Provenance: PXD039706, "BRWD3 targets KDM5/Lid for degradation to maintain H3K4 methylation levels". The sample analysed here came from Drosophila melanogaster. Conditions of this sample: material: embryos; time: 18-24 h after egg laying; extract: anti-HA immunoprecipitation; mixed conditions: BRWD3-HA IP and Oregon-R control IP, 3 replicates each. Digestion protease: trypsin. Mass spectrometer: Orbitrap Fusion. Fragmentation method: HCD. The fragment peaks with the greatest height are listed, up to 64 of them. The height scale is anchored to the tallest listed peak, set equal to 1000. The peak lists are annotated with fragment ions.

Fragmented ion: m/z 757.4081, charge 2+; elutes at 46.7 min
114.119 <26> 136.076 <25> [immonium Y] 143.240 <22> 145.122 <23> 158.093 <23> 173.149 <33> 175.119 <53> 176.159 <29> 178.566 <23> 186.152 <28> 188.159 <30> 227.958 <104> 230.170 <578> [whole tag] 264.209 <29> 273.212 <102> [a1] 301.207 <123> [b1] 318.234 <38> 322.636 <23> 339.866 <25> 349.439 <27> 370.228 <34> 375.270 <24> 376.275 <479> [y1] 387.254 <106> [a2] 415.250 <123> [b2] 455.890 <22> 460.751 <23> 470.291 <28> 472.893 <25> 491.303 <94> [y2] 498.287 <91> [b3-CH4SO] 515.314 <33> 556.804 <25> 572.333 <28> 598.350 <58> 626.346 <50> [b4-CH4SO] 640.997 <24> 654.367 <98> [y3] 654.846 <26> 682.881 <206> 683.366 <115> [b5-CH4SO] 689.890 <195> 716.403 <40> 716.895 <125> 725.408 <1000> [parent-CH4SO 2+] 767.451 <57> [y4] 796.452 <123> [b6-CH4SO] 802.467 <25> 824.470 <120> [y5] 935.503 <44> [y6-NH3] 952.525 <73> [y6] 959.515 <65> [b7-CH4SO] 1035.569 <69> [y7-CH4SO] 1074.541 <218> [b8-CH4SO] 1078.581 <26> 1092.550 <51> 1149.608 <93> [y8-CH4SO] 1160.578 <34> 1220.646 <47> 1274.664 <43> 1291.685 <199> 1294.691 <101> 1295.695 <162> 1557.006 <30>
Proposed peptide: (tmt)-ANM(ox)QGLYDK(tmt) - high
Mods: a TMT 6/10/11-plex tag on the N-terminus, oxidation on M3 and a TMT 6/10/11-plex tag on K9; Intensity explained: 64%; Backbone bonds with an ion: 8 of 8; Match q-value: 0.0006; Protein: Rab GDP dissociation inhibitor (Gdi, Q24349); Residues: 166-174; Species: Drosophila melanogaster; Observed mass: 1512.802 Da; Stretches of unproven order: none